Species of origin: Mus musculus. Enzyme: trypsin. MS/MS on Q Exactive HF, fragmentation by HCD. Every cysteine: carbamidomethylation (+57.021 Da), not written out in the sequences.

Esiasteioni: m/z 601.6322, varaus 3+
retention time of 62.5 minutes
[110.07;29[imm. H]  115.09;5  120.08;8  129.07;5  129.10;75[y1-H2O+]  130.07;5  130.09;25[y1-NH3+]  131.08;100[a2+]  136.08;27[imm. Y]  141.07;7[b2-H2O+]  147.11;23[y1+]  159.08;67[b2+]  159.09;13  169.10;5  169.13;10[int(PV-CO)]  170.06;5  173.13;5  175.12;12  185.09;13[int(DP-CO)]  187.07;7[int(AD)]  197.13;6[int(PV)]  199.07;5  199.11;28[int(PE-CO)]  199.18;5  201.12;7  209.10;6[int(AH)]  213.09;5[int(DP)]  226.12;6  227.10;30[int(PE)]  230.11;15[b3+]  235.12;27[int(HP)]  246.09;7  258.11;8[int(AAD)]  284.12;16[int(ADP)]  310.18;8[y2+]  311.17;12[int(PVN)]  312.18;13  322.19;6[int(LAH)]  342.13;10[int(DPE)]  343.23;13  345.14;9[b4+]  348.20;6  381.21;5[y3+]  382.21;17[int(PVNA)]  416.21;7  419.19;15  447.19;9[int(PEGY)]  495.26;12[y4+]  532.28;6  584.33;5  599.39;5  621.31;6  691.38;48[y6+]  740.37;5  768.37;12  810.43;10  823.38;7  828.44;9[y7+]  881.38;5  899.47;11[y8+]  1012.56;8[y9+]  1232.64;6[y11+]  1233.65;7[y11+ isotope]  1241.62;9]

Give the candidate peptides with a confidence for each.
1) SAADPEGYLAHPVNAYK (prob. 0.99)

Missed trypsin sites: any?
Zero missed sites.

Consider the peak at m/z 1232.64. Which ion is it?
m/z 1232.64, ion y11+, the last 11 residues (GYLAHPVNAYK), charge 1+.

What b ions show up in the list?
b2, b3 and b4.